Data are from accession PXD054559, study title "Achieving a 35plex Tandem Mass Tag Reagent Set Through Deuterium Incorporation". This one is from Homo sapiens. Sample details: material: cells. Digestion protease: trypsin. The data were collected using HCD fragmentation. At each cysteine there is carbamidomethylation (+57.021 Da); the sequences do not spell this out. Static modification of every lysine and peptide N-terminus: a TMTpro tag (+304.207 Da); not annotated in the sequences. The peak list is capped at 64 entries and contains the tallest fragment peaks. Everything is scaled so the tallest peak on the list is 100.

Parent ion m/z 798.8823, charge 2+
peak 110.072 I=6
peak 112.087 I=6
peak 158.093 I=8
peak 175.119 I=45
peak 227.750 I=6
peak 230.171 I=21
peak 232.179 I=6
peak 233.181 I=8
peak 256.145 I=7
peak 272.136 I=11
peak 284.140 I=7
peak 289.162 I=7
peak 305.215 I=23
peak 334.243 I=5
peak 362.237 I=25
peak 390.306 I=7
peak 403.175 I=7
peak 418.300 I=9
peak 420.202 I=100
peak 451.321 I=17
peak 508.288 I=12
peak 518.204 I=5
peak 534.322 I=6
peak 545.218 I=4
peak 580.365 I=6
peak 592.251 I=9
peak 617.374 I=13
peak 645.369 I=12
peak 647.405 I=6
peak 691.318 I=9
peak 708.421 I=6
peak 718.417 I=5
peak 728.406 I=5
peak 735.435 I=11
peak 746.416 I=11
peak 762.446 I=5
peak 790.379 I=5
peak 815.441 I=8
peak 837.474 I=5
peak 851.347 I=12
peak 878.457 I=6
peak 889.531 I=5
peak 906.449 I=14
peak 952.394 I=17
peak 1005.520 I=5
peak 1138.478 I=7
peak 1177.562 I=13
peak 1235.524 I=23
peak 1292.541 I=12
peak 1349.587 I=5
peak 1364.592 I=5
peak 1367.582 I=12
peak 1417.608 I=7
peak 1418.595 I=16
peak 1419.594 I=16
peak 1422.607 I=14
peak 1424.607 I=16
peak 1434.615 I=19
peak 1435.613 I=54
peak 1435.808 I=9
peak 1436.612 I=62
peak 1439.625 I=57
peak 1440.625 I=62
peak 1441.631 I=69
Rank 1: GPWTCVGDMNR
ID confidence: 0.99
Other contenders: -
Chemical formula: C61[13C]7H106N18[15N]2O20S2
Bonds covered: 9 of 10
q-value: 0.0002
Protein match: Deoxyribonuclease-2-alpha (DNASE2, O00115)
Position in protein: 304-314
Order not shown by the fragments: G7-D8
Ions assigned: [(112.087, "imm. R-NH3"), (158.093, "y1-NH3"), (175.119, "y1"), (272.136, "y2-NH3"), (289.162, "y2"), (305.215, "whole tag"), (334.243, "a1"), (362.237, "b1"), (403.175, "y3-NH3"), (420.202, "y3"), (518.204, "y4-NH3"), (545.218, "internal PWTC"), (592.251, "y5"), (617.374, "a3"), (645.369, "b3"), (691.318, "y6"), (718.417, "a4"), (728.406, "b4-H2O"), (746.416, "b4"), (851.347, "y7"), (878.457, "a5"), (906.449, "b5"), (952.394, "y8"), (1005.520, "b6"), (1138.478, "y9"), (1177.562, "b8"), (1235.524, "y10")]